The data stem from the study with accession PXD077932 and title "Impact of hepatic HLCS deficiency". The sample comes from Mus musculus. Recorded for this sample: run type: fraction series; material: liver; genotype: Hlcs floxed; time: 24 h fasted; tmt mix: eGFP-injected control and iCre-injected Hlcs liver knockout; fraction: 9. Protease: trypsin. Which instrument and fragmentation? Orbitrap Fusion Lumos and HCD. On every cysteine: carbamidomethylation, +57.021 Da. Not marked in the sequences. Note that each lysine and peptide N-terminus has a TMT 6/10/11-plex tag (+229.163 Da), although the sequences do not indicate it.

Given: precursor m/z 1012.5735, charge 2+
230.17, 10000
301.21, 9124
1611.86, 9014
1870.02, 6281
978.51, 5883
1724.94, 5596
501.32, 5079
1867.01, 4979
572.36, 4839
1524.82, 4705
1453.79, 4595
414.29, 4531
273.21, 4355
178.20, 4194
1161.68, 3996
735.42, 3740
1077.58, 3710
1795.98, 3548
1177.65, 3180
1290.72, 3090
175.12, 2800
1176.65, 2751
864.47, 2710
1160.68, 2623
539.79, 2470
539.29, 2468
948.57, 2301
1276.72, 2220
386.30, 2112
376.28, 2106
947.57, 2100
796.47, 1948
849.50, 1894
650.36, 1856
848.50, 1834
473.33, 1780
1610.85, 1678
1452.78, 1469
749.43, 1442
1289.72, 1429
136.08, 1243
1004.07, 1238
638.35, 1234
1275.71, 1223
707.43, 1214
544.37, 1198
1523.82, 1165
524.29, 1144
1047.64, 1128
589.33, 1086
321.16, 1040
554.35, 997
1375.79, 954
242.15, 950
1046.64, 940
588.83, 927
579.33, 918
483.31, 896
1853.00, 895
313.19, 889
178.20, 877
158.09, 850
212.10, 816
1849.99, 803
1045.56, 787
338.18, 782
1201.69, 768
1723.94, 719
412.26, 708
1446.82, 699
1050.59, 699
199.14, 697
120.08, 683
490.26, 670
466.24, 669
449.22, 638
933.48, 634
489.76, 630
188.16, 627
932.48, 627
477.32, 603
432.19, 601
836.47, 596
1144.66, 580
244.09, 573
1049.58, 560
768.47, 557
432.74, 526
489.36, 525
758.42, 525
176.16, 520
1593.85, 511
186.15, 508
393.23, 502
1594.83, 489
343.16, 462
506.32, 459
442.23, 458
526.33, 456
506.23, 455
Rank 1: ALSAYENVVVVAIQYR (0.99)
Mods: only the fixed ones
Formula: C90[13C]4H151N22[15N]O26
Calculated monoisotopic mass: 2023.1305 Da
Precursor mass error: +1.0 ppm
Species: Mus musculus
Order not shown by the fragments: none
Matched peaks: Imm-Y at 136.08 | y(1)-NH3 at 158.09 | y(1) at 175.12 | internal VV at 199.14 | whole tag at 230.17 | internal IQ at 242.15 | internal EN at 244.09 | a(1) at 273.21 | b(1) at 301.21 | internal NVV at 313.19 | y(2)-NH3 at 321.16 | y(2) at 338.18 | internal ENV at 343.16 | a(2) at 386.30 | internal NVVV at 412.26 | b(2) at 414.29 | internal ENVV at 442.23 | y(3)-NH3 at 449.22 | y(3) at 466.24 | a(3) at 473.33 | b(3)-H2O at 483.31 | b(3) at 501.32 | internal YENV at 506.23 | a(4) at 544.37 | b(4)-H2O at 554.35 | b(4) at 572.36 | y(4) at 579.33 | y(5) at 650.36 | a(5) at 707.43 | b(5) at 735.42 | y(6) at 749.43 | a(6) at 836.47 | y(7) at 848.50 | y(7) 13C at 849.50 | b(6) at 864.47 | y(8) at 947.57 | y(8) 13C at 948.57 | b(7) at 978.51 | precursor-NH3++ at 1004.07 | y(9) at 1046.64 | y(9) 13C at 1047.64 | a(8) at 1049.58 | a(8) 13C at 1050.59 | b(8) at 1077.58 | y(10) at 1160.68 | b(9) at 1176.65 | b(9) 13C at 1177.65 | b(10) at 1275.71 | y(11) at 1289.72 | y(12) at 1452.78 | y(13) at 1523.82 | y(14) at 1610.85 | y(15) at 1723.94